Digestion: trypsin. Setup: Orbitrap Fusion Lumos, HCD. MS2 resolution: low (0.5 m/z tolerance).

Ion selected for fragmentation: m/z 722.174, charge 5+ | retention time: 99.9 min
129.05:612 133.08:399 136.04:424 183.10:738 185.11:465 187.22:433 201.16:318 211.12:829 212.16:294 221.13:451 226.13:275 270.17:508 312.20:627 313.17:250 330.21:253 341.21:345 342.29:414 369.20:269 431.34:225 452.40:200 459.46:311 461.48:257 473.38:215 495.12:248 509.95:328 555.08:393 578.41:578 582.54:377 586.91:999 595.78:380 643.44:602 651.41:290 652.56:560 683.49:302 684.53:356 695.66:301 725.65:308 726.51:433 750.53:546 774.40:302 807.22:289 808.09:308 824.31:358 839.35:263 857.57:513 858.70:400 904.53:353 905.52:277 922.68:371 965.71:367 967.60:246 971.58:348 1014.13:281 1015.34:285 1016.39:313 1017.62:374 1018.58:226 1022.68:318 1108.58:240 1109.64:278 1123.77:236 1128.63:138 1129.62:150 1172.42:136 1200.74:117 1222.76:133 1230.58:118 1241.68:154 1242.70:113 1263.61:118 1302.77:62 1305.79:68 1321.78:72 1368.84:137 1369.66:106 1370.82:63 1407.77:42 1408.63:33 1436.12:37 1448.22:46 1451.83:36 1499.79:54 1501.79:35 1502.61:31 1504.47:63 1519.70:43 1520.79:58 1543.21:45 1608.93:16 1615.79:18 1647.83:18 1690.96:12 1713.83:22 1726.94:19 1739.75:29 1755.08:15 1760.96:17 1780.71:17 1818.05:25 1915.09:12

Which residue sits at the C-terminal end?
K, lysine.

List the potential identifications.
1) KPPINHDDVSSIFLNSETIMFLHEIFHQGLK, 0.99

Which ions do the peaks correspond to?
582.54 is y(5), 971.58 is y(8), 1108.58 is y(9), 555.08 is y(9) 2+, 1368.84 is y(11), 1499.79 is y(12), 750.53 is y(12) 2+, 807.22 is y(13) 2+, 1713.83 is y(14), 857.57 is y(14) 2+, 965.71 is y(16) 2+, 1022.68 is y(17) 2+, 1739.75 is y(30) 2+, 226.13 is b(2), 459.46 is b(8) 2+, 1016.39 is b(9), 595.78 is b(11) 2+, 652.56 is b(12) 2+, 839.35 is b(15) 2+, 129.05 is y(1)-H2O, 1451.83 is y(25)-H2O 2+, 1172.42 is b(11)-H2O, 1504.47 is b(26)-H2O 2+, 1369.66 is y(11) M+1